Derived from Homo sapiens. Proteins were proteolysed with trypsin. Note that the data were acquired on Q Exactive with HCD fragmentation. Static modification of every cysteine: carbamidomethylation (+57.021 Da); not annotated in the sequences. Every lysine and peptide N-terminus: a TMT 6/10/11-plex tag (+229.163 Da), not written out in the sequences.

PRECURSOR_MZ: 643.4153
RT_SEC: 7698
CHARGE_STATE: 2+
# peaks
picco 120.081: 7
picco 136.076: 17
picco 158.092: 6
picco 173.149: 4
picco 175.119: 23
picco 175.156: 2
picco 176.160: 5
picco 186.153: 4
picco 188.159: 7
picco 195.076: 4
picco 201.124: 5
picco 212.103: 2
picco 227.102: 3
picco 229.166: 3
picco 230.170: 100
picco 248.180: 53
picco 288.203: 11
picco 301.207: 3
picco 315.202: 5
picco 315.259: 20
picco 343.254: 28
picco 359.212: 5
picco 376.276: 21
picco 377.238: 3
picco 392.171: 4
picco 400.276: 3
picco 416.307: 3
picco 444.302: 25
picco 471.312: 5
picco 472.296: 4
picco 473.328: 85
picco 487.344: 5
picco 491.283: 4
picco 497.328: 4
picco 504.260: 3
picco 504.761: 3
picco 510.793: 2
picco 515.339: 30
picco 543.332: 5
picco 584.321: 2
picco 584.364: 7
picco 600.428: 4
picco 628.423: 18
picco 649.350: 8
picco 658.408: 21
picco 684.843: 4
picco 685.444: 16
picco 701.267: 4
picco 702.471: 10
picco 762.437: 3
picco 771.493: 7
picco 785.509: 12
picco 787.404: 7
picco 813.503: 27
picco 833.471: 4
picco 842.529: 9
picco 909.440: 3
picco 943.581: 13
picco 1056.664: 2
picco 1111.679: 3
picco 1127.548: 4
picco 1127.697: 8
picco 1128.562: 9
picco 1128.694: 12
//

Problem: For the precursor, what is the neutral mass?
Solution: 1284.816 Da, calculated as (m/z − 1.00728) × 2.

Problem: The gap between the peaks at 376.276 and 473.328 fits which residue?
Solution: Delta = 97.052; match: proline (P) (residue mass 97.053).

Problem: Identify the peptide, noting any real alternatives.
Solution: LTGIAQPK
Reliability: 0.98

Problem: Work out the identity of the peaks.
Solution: {"230.170": "whole tag", "473.328": "y2", "343.254": "b1", "813.503": "b6", "444.302": "b2", "376.276": "y1", "315.259": "a1", "685.444": "b5", "943.581": "y7", "785.509": "y5", "842.529": "y6", "584.364": "y3-NH3", "472.296": "y7²⁺", "416.307": "a2"}

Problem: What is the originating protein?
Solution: Homeobox protein TGIF2LX (TGIF2LX, Q8IUE1), residues 183 to 190.

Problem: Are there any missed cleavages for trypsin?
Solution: No missed cleavages.

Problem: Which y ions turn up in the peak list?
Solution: y1, y2, y5, y6 and y7.